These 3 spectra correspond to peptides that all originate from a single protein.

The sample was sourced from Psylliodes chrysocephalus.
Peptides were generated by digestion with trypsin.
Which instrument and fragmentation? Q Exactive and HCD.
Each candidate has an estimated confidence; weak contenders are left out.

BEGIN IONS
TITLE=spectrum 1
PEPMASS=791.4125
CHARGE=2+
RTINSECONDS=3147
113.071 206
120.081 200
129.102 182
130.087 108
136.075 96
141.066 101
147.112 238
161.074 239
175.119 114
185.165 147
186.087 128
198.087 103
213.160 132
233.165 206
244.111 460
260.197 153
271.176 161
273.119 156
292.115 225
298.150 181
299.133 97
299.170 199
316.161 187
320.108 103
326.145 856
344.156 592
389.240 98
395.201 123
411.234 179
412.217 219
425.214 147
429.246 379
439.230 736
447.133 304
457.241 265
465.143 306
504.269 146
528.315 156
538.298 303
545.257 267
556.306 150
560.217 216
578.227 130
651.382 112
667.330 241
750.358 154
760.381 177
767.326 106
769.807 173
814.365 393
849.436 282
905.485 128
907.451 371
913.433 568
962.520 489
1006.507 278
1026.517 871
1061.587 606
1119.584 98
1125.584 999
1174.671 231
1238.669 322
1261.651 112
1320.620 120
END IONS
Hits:
1. GTGGAIVLVM(ox)YDEIK	0.99
Explained peaks:
129.102: y1-H2O
130.087: y1-NH3
136.075: imm. Y
141.066: b2-H2O
147.112: y1
185.165: int(IV-CO)
186.087: int(GGA)
198.087: b3-H2O
213.160: int(IV)
260.197: y2
273.119: b4
299.170: int(GGAI)
316.161: a5
326.145: b5-H2O
344.156: b5
389.240: y3
429.246: a6
439.230: b6-H2O
457.241: b6
504.269: y4
528.315: a7
538.298: b7-H2O
556.306: b7
651.382: b8-H2O
667.330: y5
814.365: y6
849.436: y7-CH4SO
913.433: y7
962.520: y8-CH4SO
1026.517: y8
1061.587: y9-CH4SO
1125.584: y9
1174.671: y10-CH4SO
1238.669: y10

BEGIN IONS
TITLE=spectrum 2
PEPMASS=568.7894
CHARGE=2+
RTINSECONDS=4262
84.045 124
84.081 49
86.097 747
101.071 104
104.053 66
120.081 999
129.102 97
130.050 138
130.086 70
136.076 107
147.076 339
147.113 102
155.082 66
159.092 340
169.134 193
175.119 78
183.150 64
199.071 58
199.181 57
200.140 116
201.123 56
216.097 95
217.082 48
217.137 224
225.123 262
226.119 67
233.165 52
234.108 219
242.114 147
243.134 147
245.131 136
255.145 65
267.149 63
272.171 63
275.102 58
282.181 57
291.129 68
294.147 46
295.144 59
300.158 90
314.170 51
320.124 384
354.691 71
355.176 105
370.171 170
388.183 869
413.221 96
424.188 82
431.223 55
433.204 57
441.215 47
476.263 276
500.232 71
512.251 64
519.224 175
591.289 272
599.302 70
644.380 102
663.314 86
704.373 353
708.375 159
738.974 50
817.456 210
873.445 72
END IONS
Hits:
1. (ac)-SLADPVAFM(ox)K	0.99
Explained peaks:
84.081: imm. K-NH3
86.097: imm. L/I
104.053: imm. M
120.081: imm. F
129.102: y1-H2O
130.050: b1
130.086: y1-NH3
147.113: y1
225.123: b2-H2O
243.134: b2
294.147: y2
300.158: int(LAD)
314.170: b3
354.691: y6^2
424.188: y3-NH3
441.215: y3
512.251: y4
644.380: y6-CH4SO
708.375: y6

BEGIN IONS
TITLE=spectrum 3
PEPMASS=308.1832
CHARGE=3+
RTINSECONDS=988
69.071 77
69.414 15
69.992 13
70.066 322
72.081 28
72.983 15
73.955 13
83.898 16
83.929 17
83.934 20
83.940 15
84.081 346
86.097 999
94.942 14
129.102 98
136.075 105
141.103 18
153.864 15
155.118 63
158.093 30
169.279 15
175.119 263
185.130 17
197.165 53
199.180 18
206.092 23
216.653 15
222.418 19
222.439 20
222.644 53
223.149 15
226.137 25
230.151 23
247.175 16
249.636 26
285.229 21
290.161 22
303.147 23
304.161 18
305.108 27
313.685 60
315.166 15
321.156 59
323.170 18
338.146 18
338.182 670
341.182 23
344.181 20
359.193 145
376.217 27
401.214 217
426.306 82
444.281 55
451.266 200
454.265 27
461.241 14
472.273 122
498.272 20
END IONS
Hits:
1. KTEIIYR	0.98
Explained peaks:
84.081: imm. K-NH3
86.097: imm. L/I
136.075: imm. Y
158.093: y1-NH3
175.119: y1
226.137: y3^2
230.151: b2
321.156: y2-NH3
338.182: y2
341.182: b3-H2O
344.181: int(TEI)
359.193: b3
444.281: a4
451.266: y3
454.265: b4-H2O
472.273: b4

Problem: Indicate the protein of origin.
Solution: ADP/ATP translocase (PSYICH_LOCUS1589, A0A9P0G7R3).

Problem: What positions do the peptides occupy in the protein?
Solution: SLADPVAFMK (2-11), KTEIIYR (247-253), GTGGAIVLVMYDEIK (282-296).

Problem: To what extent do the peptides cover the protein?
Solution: 32 of 300 residues (11%).